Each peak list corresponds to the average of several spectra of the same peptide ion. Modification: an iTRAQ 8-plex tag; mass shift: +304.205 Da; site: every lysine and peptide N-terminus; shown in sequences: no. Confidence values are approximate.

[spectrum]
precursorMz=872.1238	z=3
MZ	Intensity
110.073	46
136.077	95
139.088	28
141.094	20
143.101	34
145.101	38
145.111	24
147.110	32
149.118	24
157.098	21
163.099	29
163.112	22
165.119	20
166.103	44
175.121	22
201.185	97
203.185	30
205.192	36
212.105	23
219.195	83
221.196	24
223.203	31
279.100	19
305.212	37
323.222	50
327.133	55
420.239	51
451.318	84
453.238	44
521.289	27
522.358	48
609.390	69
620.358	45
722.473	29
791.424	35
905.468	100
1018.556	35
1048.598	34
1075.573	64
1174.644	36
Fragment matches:
451.32 → y(1) +K
522.36 → y(2) +A
609.39 → y(3) +S
722.47 → y(4) +L
1048.60 → y(7) +PND
420.24 → b(1) +D
521.29 → b(2) +T
620.36 → b(3) +V
791.42 → b(5) +GN
905.47 → b(6) +N
1018.56 → b(7) +I
1075.57 → b(8) +G
1174.64 → b(9) +V
157.10 → int VG
212.11 → int NP
279.10 → int YD
327.13 → int DNP
136.08 → imm(Y)
305.21 → cleaved tag
Best candidate: DTVGNNIGVYDNPNDLSAK
Probability: 99%
Monoisotopic mass: 2613.3496 Da
Matched intensity: 54%
Cleavages seen: 13 of 18
Source protein: Formate dehydrogenase-O iron-sulfur subunit (fdoH, P0AAJ5)
Protein positions: 57-75
Stretches of unproven order: G4-N5, Y10-N12, P13-D15

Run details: Species sampled: Escherichia coli. The data were collected using HCD fragmentation.